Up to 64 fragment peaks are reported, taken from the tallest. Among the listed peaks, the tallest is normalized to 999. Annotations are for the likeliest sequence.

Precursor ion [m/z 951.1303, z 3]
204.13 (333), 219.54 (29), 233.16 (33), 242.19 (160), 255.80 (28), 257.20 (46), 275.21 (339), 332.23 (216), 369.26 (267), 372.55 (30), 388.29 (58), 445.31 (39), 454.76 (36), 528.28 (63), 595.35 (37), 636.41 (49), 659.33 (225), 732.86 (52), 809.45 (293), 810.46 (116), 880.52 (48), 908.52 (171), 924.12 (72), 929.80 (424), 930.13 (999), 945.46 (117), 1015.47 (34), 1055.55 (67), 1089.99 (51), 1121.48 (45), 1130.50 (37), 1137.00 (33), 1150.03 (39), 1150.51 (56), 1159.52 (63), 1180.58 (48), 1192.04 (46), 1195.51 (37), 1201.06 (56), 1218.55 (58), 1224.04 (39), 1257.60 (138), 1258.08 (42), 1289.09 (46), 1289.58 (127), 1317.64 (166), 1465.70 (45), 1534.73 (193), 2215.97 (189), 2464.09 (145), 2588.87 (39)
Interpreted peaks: y2 +KK 275.21, y3 +L 388.29, y5 +TF 636.41, y9 1180.58, y10 +H 1317.64, y10(2+) 659.33, y11(2+) +F 732.86, b3 +LVR 369.26, b5 +PE 595.35, b7 +VD 809.45, b8 +V 908.52, b8(2+) 454.76, b9 +M[+15.9949] 1055.55, b9(2+) 528.28, b13 1534.73, b17(2+) 1015.47, b18 +E[+57.0215] 2215.97, b20 +TF 2464.09, b21(2+) +L 1289.09, y2-H2O 257.20, b19-NH3(2+) 1150.51, b20-NH3(2+) 1224.04, a8 880.52, precursor-CH4SO(3+) 929.80, precursor-NH3(3+) 945.46, internal LK 242.19, precursor-CH4SO(3+) isotope 930.13, b21(2+) isotope 1289.58
Candidate peptides:
1. LVRPEVDVM[+15.9949]C[+57.0215]TAFHDNEE[+57.0215]TFLKK | weak
2. LVRPEVDVM[+15.9949]C[+57.0215]TAFHDNE[+57.0215]ETFLKK | very weak
3. LVRPEVDVM[+15.9949]C[+57.0215]TAFHD[+57.0215]NEETFLKK | very weak
These differ only in where the modification sits.
Species: Homo sapiens | Measured neutral mass: 2850.369 Da

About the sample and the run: In terms of species, the sample is from Homo sapiens. Sample conditions: material: cerebrospinal fluid. The protease here was trypsin. The data come from Q Exactive. Multiply charged fragments may be listed at their singly charged m/z, since the data were charge-deconvoluted.